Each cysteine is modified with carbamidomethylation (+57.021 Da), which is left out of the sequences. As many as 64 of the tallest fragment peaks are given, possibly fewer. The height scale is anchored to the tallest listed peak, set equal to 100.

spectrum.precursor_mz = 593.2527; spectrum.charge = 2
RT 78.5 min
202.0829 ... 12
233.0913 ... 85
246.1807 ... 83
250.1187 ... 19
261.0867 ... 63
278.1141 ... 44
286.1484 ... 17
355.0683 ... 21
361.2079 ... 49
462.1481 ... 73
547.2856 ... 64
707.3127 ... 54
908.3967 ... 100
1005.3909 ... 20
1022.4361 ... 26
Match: YNSNCWDVK [99%]
Modified residues: only the fixed ones
Precursor error: -1.0 ppm
Cleavages seen: 6 of 8
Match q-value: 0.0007
Neutral mass: 1184.491 Da
Peak assignments: 202.0829 -> int NS; 246.1807 -> y2; 250.1187 -> a2; 261.0867 -> b2-NH3; 278.1141 -> b2; 361.2079 -> y3; 547.2856 -> y4; 707.3127 -> y5; 908.3967 -> y7; 1022.4361 -> y8

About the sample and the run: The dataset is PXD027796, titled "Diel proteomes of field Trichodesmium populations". Hand-picked colonies rinsed in filtered seawater, collected on 0.2 µm filters and flash frozen; SDS protein extraction, tube-gel trypsin digestion; 4 h C18 nanoLC gradient on a Q Exactive HF, MS1 m/z 380-1280, data-dependent acquisition. Sample details: organism: Trichodesmium; material: colonies of mixed morphology; setting: open ocean surface, subtropical Atlantic; extract: SDS protein extract, tryptic digest. Protein cleavage by trypsin. Spectrometer: Q Exactive HF.